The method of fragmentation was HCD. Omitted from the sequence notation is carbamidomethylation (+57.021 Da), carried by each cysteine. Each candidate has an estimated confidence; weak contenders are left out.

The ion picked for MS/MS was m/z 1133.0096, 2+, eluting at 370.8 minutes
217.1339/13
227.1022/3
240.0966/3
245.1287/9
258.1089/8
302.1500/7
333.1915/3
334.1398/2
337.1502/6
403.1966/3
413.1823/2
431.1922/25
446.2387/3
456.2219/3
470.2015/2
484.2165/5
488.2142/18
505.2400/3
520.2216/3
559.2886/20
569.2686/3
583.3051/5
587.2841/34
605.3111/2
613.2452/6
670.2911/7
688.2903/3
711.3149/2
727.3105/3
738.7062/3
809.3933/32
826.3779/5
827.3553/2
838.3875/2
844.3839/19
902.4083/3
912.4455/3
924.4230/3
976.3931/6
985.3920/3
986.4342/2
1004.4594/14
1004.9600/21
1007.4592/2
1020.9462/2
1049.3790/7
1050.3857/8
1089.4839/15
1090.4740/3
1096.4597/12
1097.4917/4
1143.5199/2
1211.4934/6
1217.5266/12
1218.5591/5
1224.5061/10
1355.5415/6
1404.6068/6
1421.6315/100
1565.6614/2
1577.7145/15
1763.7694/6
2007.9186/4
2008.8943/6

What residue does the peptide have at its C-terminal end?
Tryptophan [W].

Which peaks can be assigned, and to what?
217.13 [int(PF-28)] | 227.10 [int(PE)] | 240.10 [b2-18] | 245.13 [int(PF)] | 258.11 [b2] | 302.15 [int(PFG)] | 334.14 [int(FGE)] | 337.15 [b3-18] | 431.19 [int(PFGE)] | 446.24 [y3] | 484.22 [b4-18] | 488.21 [int(PFGEG)] | 583.31 [y4] | 587.28 [int(PFGEGV)] | 613.25 [int(PLDGDD)] | 670.29 [b6-18] | 688.29 [b6] | 711.31 [y12^2] | 727.31 [b7-18] | 809.39 [y6] | 826.38 [b8-18] | 827.36 [b8-17] | 844.38 [b8] | 924.42 [y7] | 1004.46 [y18^2] | 1004.96 [y18^2 M+1] | 1096.46 [y9] | 1211.49 [y10] | 1404.61 [y12-17] | 1421.63 [y12] | 1577.71 [y14] | 1763.77 [y16] | 2007.92 [y18]

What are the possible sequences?
EQPFGEGVPLDGDDPEHIQW
How sure: secure

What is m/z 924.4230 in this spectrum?
That peak, m/z 924.4230, is y7: the last 7 residues (DPEHIQW), charge 1+.

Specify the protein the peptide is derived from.
NEDD8-activating enzyme E1 catalytic subunit (UBA3, Q8TBC4), residues 261 to 280.

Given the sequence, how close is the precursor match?
Compared with the calculated m/z (1133.0084), the error amounts to +1.1 ppm.

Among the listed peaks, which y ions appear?
y3, y4, y6, y7, y9, y10, y12, y14, y16 and y18.